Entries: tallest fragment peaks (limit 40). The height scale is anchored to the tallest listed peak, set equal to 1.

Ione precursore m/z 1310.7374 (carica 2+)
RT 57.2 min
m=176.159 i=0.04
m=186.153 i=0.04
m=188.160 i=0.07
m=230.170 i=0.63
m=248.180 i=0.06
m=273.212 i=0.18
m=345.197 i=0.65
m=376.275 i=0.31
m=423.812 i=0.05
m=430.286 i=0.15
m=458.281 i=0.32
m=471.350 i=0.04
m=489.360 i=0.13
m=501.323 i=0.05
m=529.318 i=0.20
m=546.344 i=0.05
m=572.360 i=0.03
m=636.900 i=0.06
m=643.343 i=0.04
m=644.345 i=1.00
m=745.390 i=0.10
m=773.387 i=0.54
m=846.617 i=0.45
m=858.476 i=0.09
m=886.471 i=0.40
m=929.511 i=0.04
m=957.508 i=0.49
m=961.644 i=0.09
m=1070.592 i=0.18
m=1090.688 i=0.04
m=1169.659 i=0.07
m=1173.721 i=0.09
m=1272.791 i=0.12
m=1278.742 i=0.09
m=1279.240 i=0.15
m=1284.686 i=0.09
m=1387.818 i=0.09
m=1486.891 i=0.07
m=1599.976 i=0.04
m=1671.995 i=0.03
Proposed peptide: [+229.1629]-DLADELALVDVM[+15.9949]EDK[+229.1629]LK[+229.1629]
Estimated confidence: confident, 99%
Could also be: none in contention
Mods: a TMT 6/10/11-plex tag on the N-terminus, oxidation on M12, a TMT 6/10/11-plex tag on K15 and a TMT 6/10/11-plex tag on K17 | Chemical formula: C107[13C]12H201N22[15N]3O37S | Matched intensity: 91% | Bond coverage: 15 of 16 | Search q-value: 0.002 | Order not fixed by the main ion series: V11-M12
What each peak is: 230.170: tag ion, 345.197: b1, 376.275: y1, 430.286: a2, 458.281: b2, 471.350: y2-H2O, 489.360: y2, 501.323: a3, 529.318: b3, 644.345: b4, 745.390: a5, 773.387: b5, 846.617: y3, 858.476: a6, 886.471: b6, 929.511: a7, 957.508: b7, 961.644: y4, 1070.592: b8, 1090.688: y5, 1169.659: b9, 1173.721: y6-CH4SO, 1272.791: y7-CH4SO, 1278.742: parent-CH4SO++, 1279.240: parent-CH4SO++ isotope, 1284.686: b10, 1387.818: y8-CH4SO, 1486.891: y9-CH4SO, 1599.976: y10-CH4SO

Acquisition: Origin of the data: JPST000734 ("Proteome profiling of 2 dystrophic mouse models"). Sampled organism(s): Mus musculus. Sample conditions: strain: C57BL/6 background; material: tibialis anterior muscle; health: mixed: healthy and Duchenne muscular dystrophy models; time: 16 weeks of age; multiplexed genotypes: wild type, mdx, mdx52 (3 mice each); fraction: IEF fraction 15. Protease: trypsin. Instrument = Q Exactive; fragmentation = HCD.